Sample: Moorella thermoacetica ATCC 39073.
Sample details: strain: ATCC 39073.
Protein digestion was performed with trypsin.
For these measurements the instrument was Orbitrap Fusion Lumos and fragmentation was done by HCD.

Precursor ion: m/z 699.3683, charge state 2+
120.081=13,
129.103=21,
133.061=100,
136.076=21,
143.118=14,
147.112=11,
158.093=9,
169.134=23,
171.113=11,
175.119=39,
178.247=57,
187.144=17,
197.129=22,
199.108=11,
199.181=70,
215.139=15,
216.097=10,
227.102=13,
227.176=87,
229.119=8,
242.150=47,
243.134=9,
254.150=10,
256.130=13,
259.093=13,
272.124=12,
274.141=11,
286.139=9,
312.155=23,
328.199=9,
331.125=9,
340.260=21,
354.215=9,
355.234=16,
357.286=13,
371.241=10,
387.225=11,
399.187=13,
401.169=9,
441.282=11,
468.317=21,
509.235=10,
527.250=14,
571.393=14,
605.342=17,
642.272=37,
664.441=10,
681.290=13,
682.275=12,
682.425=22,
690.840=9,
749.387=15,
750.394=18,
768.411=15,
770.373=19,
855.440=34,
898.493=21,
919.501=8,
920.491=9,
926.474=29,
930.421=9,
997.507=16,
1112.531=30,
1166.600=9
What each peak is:
y1: 133.061
b2: 227.176
a2: 199.181
int(PVDSQD): 642.272
int(PVD): 312.155
b3: 340.260
b4: 468.317
int(ILQ): 355.234
int(PVDSQ): 527.250
int(PVDS): 399.187
y3-17: 272.124
b6: 664.441
b11: 1166.600
int(DSQ): 331.125
y9: 930.421
Top candidate: LILQPVDSQDGVN
Confidence in the match: 0.99
Calculated monoisotopic mass: 1396.7198 Da; Mass error: +1.6 ppm; Protein's organism: Moorella thermoacetica; Stretches of unproven order: P5-V6, D7-G11